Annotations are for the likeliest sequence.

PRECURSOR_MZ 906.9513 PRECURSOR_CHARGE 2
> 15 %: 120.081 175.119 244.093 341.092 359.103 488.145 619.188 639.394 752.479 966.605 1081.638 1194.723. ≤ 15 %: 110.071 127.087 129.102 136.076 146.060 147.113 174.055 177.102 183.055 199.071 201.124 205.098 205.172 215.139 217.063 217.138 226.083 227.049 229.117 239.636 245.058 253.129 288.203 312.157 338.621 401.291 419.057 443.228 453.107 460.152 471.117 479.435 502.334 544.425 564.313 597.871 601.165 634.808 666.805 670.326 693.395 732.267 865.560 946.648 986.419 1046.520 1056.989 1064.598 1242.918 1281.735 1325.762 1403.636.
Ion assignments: {"110.071": "imm H", "175.119": "y_1+", "201.124": "int(LD-CO)", "215.139": "int(TL)", "217.063": "a_2+", "226.083": "int(NE-H2O)", "227.049": "b_2-H2O+", "229.117": "int(LD)", "244.093": "int(NE)", "245.058": "b_2+", "288.203": "y_2+", "341.092": "b_3-H2O+", "359.103": "b_3+", "401.291": "y_3+", "460.152": "a_4+", "471.117": "b_4-NH3+", "488.145": "b_4+", "502.334": "y_4+", "597.871": "y_10++", "619.188": "b_5+", "639.394": "y_5+", "732.267": "b_6+", "752.479": "y_6+", "865.560": "y_7+", "966.605": "y_8+", "1064.598": "y_9-NH3+", "1081.638": "y_9+", "1194.723": "y_10+", "1325.762": "y_11+"}
Suggested sequence: C[Pyro-carbamidomethyl]TNEMLDTLLHTLIR
ID confidence: favoured, 75%
Runners-up: none close
Measured neutral mass: 1811.888 Da

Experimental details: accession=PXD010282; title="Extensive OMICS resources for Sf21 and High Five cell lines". The study's record names Spodoptera frugiperda and Trichoplusia ni. Recorded for this sample: strain: Sf21; material: cells; extract: tryptic peptides, high pH reversed-phase prefractionated; method: MaxQuant Andromeda peak list, HCD FTMS. Digestion protease: trypsin. Peaks come from MaxQuant's processed lists, in which most multiply charged fragments are given as 1+.